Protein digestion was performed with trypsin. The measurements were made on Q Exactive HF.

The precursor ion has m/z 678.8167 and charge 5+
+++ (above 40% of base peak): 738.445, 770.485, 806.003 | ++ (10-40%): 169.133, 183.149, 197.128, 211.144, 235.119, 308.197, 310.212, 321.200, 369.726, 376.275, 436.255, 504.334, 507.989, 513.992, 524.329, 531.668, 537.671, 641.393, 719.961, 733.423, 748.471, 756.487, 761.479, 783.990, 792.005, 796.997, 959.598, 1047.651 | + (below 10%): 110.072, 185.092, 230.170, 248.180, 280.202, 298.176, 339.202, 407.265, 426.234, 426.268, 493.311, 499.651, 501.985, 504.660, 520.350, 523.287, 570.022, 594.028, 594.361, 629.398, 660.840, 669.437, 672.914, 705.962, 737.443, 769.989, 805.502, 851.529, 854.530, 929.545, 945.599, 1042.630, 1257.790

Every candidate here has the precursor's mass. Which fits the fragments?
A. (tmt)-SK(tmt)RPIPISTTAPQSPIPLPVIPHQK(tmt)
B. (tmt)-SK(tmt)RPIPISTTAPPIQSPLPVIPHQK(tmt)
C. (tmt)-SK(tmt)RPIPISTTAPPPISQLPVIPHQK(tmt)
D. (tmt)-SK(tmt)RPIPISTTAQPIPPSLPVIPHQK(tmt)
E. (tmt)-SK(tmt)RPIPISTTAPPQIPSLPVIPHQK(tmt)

B fits best. The b and y ion matches total 21 for A, 23 for B, 19 for C, 18 for D and 20 for E.

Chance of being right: 99%
Fragment assignments:
110.072,imm(H)
169.133,internal PV-CO
183.149,internal PI-CO
185.092,internal SP
197.128,internal PV
211.144,internal PI
230.170,whole tag
235.119,internal PH
298.176,internal PIS
308.197,internal PIP
310.212,internal LPV
321.200,y3++
339.202,internal PIQ
369.726,y4++
376.275,y1
407.265,internal PLPV
426.234,internal PIQS
426.268,y5++
436.255,internal PPIQ
504.334,y2
513.992,b10+++
520.350,internal PLPVI
523.287,internal PPIQS
524.329,y7++
537.671,b11+++
570.022,b12+++
594.028,y14+++
594.361,y14+++ isotope
629.398,y9++
641.393,y3
669.437,b8++
672.914,y10++
719.961,b9++
738.445,y4
761.479,b10-H2O++
770.485,b10++
796.997,b11-H2O++
806.003,b11++
851.529,y5
854.530,b12++
959.598,b14++
1047.651,y7
1257.790,y9